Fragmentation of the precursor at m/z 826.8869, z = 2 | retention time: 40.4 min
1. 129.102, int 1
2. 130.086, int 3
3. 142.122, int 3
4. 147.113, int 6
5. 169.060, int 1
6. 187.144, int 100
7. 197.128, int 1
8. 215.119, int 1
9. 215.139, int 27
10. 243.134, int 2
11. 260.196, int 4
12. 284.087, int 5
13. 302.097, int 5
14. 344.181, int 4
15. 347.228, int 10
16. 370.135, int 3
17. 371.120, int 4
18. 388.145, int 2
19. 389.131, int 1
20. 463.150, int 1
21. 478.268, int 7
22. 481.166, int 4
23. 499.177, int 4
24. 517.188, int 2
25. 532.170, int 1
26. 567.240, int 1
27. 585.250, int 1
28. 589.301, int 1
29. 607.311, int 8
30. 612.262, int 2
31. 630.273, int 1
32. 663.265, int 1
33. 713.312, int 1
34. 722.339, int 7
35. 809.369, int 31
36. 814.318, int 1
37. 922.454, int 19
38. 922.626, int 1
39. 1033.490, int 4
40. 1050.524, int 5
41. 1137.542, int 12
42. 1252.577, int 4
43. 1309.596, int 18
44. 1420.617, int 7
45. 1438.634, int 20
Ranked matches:
1. TIEGDSQLSDEMSIK | firm
PTMs: none
Mass error: -1.1 ppm
Bonds covered: 12 of 14
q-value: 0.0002
Organism: Saccharomyces cerevisiae
Matched peaks: 129.102: y1-H2O, 130.086: y1-NH3, 147.113: y1, 187.144: a2, 197.128: b2-H2O, 215.139: b2, 243.134: internal-IE, 260.196: y2, 284.087: internal-EGD-H2O, 302.097: internal-EGD, 344.181: b3, 347.228: y3, 388.145: internal-GDSQ, 389.131: internal-EGDS, 463.150: internal-SDEM, 478.268: y4, 585.250: b6-H2O, 589.301: y5-H2O, 607.311: y5, 713.312: b7-H2O, 722.339: y6, 809.369: y7, 922.454: y8, 1033.490: y9-NH3, 1137.542: y10, 1252.577: y11, 1309.596: y12, 1420.617: y13-H2O, 1438.634: y13

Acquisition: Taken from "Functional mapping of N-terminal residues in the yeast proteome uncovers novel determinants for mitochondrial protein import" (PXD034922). Organism of origin: Saccharomyces cerevisiae. Sample conditions: strain: BY4741; material: cells; genotype: ARD1-protein A tagged; treatment: bait Ard1p (NatA); extract: IgG affinity purification of translating ribosomes (sel-TRAP). The protease here was trypsin. Peptides were fragmented with HCD and the spectra were recorded on Q Exactive.